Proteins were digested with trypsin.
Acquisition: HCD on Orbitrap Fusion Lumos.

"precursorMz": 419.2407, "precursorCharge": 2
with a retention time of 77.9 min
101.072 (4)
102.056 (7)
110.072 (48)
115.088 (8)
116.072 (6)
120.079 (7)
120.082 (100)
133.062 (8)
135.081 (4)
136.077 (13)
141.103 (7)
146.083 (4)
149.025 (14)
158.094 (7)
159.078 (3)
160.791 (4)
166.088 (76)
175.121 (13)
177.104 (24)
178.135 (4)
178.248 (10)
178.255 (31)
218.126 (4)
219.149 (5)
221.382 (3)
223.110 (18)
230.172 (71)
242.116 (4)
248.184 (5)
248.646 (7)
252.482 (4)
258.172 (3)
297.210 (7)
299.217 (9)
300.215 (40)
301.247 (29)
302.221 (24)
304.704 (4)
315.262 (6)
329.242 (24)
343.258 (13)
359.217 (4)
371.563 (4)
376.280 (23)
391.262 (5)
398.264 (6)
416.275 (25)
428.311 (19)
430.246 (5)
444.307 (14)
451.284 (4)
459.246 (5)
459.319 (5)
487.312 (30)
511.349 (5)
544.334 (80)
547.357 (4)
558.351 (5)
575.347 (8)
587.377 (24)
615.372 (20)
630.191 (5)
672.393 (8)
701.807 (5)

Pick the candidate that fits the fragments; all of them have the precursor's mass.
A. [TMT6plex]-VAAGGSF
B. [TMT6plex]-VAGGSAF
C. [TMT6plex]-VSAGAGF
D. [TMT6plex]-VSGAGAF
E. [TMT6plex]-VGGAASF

Which one? C, [TMT6plex]-VSAGAGF.

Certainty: 98%
Explained peaks: 120.082 = F immonium | 159.078 = internal SA | 166.088 = y1 | 223.110 = y2 | 230.172 = intact tag | 301.247 = a1 | 329.242 = b1 | 398.264 = b2-H2O | 416.275 = b2 | 459.319 = a3 | 487.312 = b3 | 544.334 = b4 | 587.377 = a5 | 615.372 = b5 | 672.393 = b6